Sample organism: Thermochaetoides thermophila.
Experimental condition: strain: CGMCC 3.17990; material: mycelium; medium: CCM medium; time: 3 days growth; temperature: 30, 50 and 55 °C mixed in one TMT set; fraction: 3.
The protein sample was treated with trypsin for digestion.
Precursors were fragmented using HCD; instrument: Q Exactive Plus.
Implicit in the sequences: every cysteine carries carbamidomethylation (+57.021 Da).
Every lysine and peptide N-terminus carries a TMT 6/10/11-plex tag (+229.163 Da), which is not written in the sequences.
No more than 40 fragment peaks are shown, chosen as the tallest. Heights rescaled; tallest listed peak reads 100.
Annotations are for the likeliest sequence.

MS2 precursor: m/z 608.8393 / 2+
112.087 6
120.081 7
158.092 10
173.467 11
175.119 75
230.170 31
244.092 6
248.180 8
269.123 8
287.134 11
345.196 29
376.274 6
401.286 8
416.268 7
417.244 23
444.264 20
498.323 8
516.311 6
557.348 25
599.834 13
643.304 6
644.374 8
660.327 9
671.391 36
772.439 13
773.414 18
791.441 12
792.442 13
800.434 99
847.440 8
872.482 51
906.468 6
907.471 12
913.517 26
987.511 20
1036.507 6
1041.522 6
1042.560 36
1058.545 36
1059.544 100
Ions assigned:
mz,ion
175.119,y1
417.244,y3
660.327,y5
773.414,y6
872.482,y7
345.196,b1
444.264,b2
557.348,b3
671.391,b4
800.434,b5
913.517,b6
1042.560,b7
158.092,y1-NH3
287.134,y2-NH3
643.304,y5-NH3
416.268,a2
772.439,a5
599.834,prec-H2O^2
244.092,internal-NE
112.087,imm R-NH3
230.170,tag ion
Top hit: DVLNEIER
Assignment confidence: 99%
Modified residues: only the fixed ones
Formula: C49[13C]4H90N13[15N]O18
Protein: T-complex protein 1 subunit gamma (CTHT_0002430, G0RZC0)
Neutral mass: 1215.664 Da
Order taken from the database: none